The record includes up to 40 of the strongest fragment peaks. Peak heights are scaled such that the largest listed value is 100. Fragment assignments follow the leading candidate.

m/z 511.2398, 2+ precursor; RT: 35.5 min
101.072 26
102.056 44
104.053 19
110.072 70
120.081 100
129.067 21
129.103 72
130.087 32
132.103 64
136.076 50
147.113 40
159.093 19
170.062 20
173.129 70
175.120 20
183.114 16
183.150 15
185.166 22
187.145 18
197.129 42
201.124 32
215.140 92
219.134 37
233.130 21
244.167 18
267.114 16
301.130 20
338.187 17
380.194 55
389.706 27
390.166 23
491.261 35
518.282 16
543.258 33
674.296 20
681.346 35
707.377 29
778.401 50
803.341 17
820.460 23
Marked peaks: y1 = 132.103, y2 = 219.134, y6++ = 390.166, b3 = 380.194, b4 = 543.258, b5 = 674.296, b6 = 803.341, y2-H2O = 201.124, a2 = 215.140, immonium E = 102.056, immonium M = 104.053, immonium H = 110.072, immonium Y = 136.076
Possible sequences:
1. IEHYMESI: 99%
Intensity explained: 40%
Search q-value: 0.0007
Source protein: MIOREX complex component 12 (MRX12, P47084)
Residues: 512-519
Neutral mass: 1020.465 Da
Stretches of unproven order: I1-E2

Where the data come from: Sample species: Saccharomyces cerevisiae. The sample: material: mitochondria; genotype: wild type; method: Orbitrap Exploris 480, DDA positive mode. The protease here was trypsin. Acquired with HCD fragmentation.